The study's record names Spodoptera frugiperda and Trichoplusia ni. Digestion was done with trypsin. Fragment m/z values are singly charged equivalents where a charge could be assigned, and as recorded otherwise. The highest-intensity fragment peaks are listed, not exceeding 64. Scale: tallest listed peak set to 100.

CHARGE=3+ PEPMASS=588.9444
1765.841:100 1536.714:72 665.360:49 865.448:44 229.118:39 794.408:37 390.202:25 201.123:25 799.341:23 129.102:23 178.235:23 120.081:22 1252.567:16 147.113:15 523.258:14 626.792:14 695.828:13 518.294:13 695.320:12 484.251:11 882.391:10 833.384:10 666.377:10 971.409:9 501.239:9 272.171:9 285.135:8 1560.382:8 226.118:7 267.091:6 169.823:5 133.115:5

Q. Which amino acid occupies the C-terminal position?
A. That is lysine (K).

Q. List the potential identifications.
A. VEFHGNDTAEFKNEK
Est. probability: 99%

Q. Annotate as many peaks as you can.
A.
- y(1), 147.11
- y(3), 390.20
- y(4), 518.29
- y(5), 665.36
- y(6), 794.41
- y(7), 865.45
- y(11), 1252.57
- y(11)^2, 626.79
- y(12)^2, 695.32
- y(13), 1536.71
- y(14)^2, 833.38
- b(2), 229.12
- b(7), 799.34
- b(9), 971.41
- y(1)-H2O, 129.10
- b(8)-H2O, 882.39
- a(2), 201.12
- internal FH, 285.14
- Imm-F, 120.08
- y(12)^2 M+1, 695.83

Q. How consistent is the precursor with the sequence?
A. Calc. m/z 588.9444, error -0.1 ppm.

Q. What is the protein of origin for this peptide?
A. WW domain-binding protein 2 (LOC113496872, A0A7E5VUV8, Trichoplusia ni), residues 29 to 43.

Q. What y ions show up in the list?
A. y1, y3, y4, y5, y6, y7, y11, y12, y13 and y14.